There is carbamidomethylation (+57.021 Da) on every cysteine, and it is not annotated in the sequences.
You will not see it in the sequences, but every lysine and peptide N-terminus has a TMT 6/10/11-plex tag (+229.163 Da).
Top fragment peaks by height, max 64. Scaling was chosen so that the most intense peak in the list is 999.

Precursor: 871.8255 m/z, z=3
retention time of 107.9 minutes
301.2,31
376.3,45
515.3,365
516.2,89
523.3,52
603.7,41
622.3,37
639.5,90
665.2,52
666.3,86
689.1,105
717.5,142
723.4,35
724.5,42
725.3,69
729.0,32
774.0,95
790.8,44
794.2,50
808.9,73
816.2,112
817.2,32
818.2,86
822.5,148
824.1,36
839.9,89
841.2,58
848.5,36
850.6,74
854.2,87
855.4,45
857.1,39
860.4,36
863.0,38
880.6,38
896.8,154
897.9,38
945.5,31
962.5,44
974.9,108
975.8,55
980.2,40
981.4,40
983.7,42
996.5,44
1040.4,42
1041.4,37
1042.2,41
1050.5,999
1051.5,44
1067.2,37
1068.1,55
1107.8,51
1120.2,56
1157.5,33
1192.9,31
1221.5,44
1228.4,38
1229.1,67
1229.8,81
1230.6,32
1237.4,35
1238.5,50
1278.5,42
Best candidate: AVDPLEERVPVQNDVTVFK
Match confidence: secure
Modified residues: only the fixed ones | Formula: C112[13C]8H195N27[15N]2O35 | Calculated mass: 2612.4579 Da | Bond coverage: 10 of 18 | From protein: 480-kDa ankyrinG (Ank3, W6PPR4) | Protein positions: 2761-2779 | Observed mass: 2612.455 Da | Stretches of unproven order: P4-E6, R8-D14
What each peak is: [(376.3, "y1"), (523.3, "y2"), (622.3, "y3"), (723.4, "y4"), (822.5, "y5"), (816.2, "y12^2"), (880.6, "y13^2"), (1050.5, "y16^2"), (1107.8, "y17^2"), (301.2, "b1"), (515.3, "b3"), (896.8, "b14^2"), (996.5, "b16^2"), (516.2, "b3+i")]

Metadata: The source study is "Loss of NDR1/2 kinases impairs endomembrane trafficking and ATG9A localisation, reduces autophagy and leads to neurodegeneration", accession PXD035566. organism=Mus musculus. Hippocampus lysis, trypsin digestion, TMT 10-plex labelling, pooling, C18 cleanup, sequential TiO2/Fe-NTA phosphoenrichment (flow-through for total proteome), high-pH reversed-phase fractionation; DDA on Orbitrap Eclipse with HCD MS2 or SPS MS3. Sample conditions: strain: C57BL/6J background; material: hippocampus; time: postnatal day 20; extract: total proteome (phospho-enrichment flow-through), high-pH reversed-phase fraction; tmt mix: 5 control and 5 Ndr1/2 double knockout hippocampi; fraction: high-pH fraction 4. Proteins were cut into peptides with trypsin. Recorded with CID fragmentation (instrument: Orbitrap Eclipse). The fragment scans are low resolution (about ±0.5 m/z).